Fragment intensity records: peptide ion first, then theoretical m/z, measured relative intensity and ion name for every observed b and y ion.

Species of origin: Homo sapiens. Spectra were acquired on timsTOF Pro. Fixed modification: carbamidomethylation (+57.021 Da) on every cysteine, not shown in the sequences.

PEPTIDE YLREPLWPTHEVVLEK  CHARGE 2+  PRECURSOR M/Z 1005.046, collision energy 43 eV
389.239 100 y3
433.256 55 b3
488.308 48 y4
562.298 63 b4
716.419 63 y6
772.435 72 b6
958.515 50 b7
1051.578 53 y9

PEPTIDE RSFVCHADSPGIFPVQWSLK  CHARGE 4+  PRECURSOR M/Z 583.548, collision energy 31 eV
347.229 10 y3
391.209 32 b3
394.187 25 b6++
429.248 45 y7++
429.706 18 b7++
487.219 66 b8++
490.277 7 b4
502.782 40 y8++
530.735 37 b9++
533.308 24 y4
607.772 100 b11++
650.308 46 b5
661.367 27 y5
664.314 22 b12++
760.435 23 y6
786.375 7 b14++
787.367 20 b6
841.438 7 y15++
857.488 35 y7
858.404 13 b7
973.431 13 b8
1004.556 15 y8
1060.463 14 b9

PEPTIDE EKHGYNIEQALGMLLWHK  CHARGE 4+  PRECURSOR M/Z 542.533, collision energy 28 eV
470.251 60 y3
486.233 100 b8++
534.805 74 y9++
550.262 95 b9++
583.335 55 y4
585.781 59 b10++
696.419 25 y5
729.331 42 b6
884.481 35 y7
1170.554 40 b10

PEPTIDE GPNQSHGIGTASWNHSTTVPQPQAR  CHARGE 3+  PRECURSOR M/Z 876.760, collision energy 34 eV
397.183 78 b4
471.267 49 y4
696.379 43 y6
791.379 100 b8
804.898 92 y14++
848.401 61 b9
896.495 61 y8
917.417 19 b18++
919.451 34 y17++
966.951 88 b19++
997.543 71 y9

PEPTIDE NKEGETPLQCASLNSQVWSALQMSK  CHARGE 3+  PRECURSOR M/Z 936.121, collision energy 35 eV
365.185 31 y3
372.188 39 b3
429.209 54 b4
493.244 56 y4
499.251 66 b9++
525.276 56 y9++
558.252 32 b5
579.266 41 b10++
606.328 50 y5
614.785 58 b11++
658.301 63 b12++
659.299 92 b6
677.365 28 y6
689.843 38 y12++
714.843 100 b13++
746.385 55 y13++
756.352 46 b7
764.397 49 y7
771.865 24 b14++
789.901 63 y14++
815.380 10 b15++
825.419 20 y15++
869.436 51 b8
879.410 50 b16++
905.435 50 y16++
928.944 77 b17++
950.476 47 y8
969.464 43 y17++
997.495 45 b9
1021.984 24 b18++
1049.545 23 y9
1065.500 37 b19++
1074.532 4 y19++
1101.018 27 b20++
1125.056 29 y20++
1157.526 12 b10
1157.560 43 b21++
1189.578 10 y21++
1228.563 28 b11
1264.635 18 y11
1287.110 43 b23++
1378.678 27 y12
1428.679 40 b13
1578.794 5 y14

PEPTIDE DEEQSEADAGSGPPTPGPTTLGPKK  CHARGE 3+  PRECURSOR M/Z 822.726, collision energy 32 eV
245.077 57 b2
374.119 79 b3
498.298 84 y10++
502.178 100 b4
589.210 55 b5
718.253 57 b6
744.461 67 y7
746.412 88 y16++
781.930 92 y17++
789.290 16 b7
839.444 58 y18++
874.963 43 y19++
939.484 60 y20++
975.354 66 b9
983.000 40 y21++
995.588 93 y10
1047.029 50 y22++
1111.550 61 y23++
1193.689 24 y12

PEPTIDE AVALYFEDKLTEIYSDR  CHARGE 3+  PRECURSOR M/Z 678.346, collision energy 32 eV
242.150 21 b3
327.166 28 y5++
355.234 27 b4
377.178 20 y3
442.211 15 y7++
518.297 30 b5
519.269 12 b9++
540.241 92 y4
562.801 21 y9++
620.314 28 y10++
626.335 23 b11++
653.325 43 y5
684.836 44 y11++
747.398 21 b13++
758.370 54 y12++
782.368 40 y6
839.902 73 y13++
883.416 38 y7
896.444 36 y14++
931.962 100 y15++
981.496 29 y16++
996.500 34 y8
1037.530 20 b9
1124.595 8 y9
1239.622 19 y10
1368.664 3 y11

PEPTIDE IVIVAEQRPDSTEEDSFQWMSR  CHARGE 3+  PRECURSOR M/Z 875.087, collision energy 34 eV
213.160 58 b2
326.244 84 b3
354.168 71 y5++
393.191 47 y3
425.312 77 b4
496.349 37 b5
561.319 31 b10++
579.271 41 y4
625.392 43 b6
657.775 100 y10++
707.329 25 y5
708.298 35 y11++
719.880 39 b13++
751.814 57 y12++
854.398 21 y6
857.854 52 y14++
885.431 46 b16++
909.552 15 b8
935.905 30 y15++
941.430 48 y7
999.934 59 y16++
1022.995 54 b18++
1056.457 32 y8
1064.455 39 y17++
1099.974 98 y18++
1149.508 78 y19++
1185.499 39 y9
1206.050 55 y20++
1255.584 35 y21++

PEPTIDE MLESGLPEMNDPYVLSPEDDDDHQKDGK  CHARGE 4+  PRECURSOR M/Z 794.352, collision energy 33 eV
245.132 36 b2
319.161 52 y3
356.690 71 y6++
374.174 45 b3
447.256 43 y4
461.206 21 b4
471.717 65 y8++
518.228 47 b5
575.315 27 y5
631.312 38 b6
651.266 59 y11++
699.792 79 y12++
712.374 87 y6
728.365 11 b7
743.308 100 y13++
799.850 33 y14++
827.401 39 y7
849.384 29 y15++
857.407 32 b8
930.916 37 y16++
942.428 25 y8
979.442 38 y17++
988.448 27 b9
1036.956 12 y18++
1057.454 25 y9
1093.977 45 y19++
1159.498 29 y20++
1217.518 29 b11
1398.577 10 y12
1485.609 11 y13

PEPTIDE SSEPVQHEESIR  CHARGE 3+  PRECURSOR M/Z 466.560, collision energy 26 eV
288.203 29 y2
375.235 23 y3
385.693 44 y6++
499.257 56 y8++
500.235 25 b5
504.278 21 y4
547.783 100 y9++
633.320 65 y5
655.820 24 y11++
765.353 28 b7
770.379 21 y6
898.438 28 y7
997.506 30 y8
1094.559 28 y9

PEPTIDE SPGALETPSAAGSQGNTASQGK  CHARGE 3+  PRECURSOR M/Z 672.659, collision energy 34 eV
332.193 44 y3
419.225 65 y4
426.235 69 b5
489.236 95 y10++
490.262 100 y5
553.265 28 y12++
555.277 42 b6
591.310 29 y6
656.325 73 b7
705.353 36 y7
753.378 28 b8
762.374 50 y8
840.410 39 b9
890.433 39 y9
911.447 45 b10
977.465 47 y10
982.484 44 b11
1034.486 12 y11
1039.505 34 b12
1105.523 39 y12
1126.537 44 b13

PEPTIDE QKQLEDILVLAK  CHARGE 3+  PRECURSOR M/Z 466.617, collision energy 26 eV
257.161 24 b2
328.739 98 y6++
331.234 100 y3
430.302 97 y4
498.303 64 b4
543.386 68 y5
626.369 69 b11++
627.346 36 b5
656.471 10 y6
742.373 59 b6
771.497 32 y7
855.457 17 b7
900.540 48 y8

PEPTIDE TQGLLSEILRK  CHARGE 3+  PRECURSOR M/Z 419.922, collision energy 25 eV
287.135 58 b3
303.214 32 y2
373.232 42 y6++
400.219 54 b4
416.298 44 y3
429.774 60 y7++
513.303 38 b5
514.827 49 y9++
529.382 100 y4
658.425 49 y5
745.457 41 y6
858.541 55 y7